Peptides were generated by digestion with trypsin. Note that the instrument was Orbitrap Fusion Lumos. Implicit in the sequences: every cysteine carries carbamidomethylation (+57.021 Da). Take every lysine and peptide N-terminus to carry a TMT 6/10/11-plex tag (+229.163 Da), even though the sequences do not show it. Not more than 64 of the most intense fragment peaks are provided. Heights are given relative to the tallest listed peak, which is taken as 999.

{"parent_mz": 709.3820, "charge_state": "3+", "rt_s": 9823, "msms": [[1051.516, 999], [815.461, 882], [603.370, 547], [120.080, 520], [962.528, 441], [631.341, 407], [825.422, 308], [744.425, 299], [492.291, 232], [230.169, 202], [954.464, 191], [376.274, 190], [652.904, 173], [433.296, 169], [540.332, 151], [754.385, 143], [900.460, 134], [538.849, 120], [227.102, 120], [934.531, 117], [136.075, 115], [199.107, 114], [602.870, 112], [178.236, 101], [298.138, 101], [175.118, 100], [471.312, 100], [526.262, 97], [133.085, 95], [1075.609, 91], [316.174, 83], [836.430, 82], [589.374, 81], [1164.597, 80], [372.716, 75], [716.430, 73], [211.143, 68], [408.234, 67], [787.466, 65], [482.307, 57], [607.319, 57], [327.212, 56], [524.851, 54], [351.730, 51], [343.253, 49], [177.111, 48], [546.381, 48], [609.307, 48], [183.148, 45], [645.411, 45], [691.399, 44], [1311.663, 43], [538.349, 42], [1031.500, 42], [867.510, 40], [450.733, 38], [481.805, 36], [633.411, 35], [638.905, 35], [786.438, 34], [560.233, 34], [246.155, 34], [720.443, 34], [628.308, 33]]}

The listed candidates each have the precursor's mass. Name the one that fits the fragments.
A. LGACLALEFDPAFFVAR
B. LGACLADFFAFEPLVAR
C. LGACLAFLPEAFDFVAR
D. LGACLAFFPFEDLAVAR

The answer is LGACLAFLPEAFDFVAR, option C. Number of matched b and y ions: 9 for A, 8 for B, 18 for C and 10 for D.

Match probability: 0.99
Assignments: {"y1 +R": 175.118, "y2 +A": 246.155, "y4 +FV": 492.291, "y5 +D": 607.319, "y6 +F": 754.385, "y7 +A": 825.422, "y8 +E": 954.464, "y9 +P": 1051.516, "y9²⁺": 526.262, "y10 +L": 1164.597, "y11 +F": 1311.663, "b1 +L": 343.253, "b3 +GA": 471.312, "b4 +C": 631.341, "b5 +L": 744.425, "b6 +A": 815.461, "b7 +F": 962.528, "b8 +L": 1075.609, "y3-H2O": 327.212, "a5": 716.430, "a6": 787.466, "a7": 934.531, "LP-CO internal": 183.148, "PE-CO internal": 199.107, "LP internal": 211.143, "PE internal": 227.102, "PEA internal": 298.138, "PEAFD internal": 560.233, "immonium F": 120.080, "tag ion": 230.169}